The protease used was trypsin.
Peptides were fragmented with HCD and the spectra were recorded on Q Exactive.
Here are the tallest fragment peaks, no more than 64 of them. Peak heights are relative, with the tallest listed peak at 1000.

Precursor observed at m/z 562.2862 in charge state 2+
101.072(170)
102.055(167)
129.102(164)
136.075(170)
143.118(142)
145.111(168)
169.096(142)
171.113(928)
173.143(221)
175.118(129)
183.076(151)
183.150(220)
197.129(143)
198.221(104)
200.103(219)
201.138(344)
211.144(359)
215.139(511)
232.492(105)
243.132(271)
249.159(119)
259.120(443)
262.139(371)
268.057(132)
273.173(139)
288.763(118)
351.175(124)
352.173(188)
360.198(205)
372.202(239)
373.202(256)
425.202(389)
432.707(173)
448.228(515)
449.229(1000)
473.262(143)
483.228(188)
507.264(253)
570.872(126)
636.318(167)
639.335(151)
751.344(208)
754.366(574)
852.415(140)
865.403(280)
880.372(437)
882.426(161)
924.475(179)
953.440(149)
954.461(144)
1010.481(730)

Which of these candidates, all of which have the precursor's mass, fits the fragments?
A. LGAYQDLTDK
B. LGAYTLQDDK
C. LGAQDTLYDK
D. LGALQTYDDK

Choice C, LGAQDTLYDK. Looking at matched b and y ions, we get 5 for A, 5 for B, 7 for C and 5 for D.

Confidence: 0.99
What each peak is: 262.139 -> y2 +DK; 425.202 -> y3 +Y; 639.335 -> y5 +TL; 754.366 -> y6 +D; 882.426 -> y7 +Q; 1010.481 -> y9 +GA; 171.113 -> b2 +LG; 129.102 -> y1-H2O; 865.403 -> y7-NH3; 432.707 -> y7-H2O^2+; 143.118 -> a2; 101.072 -> Imm-Q; 136.075 -> Imm-Y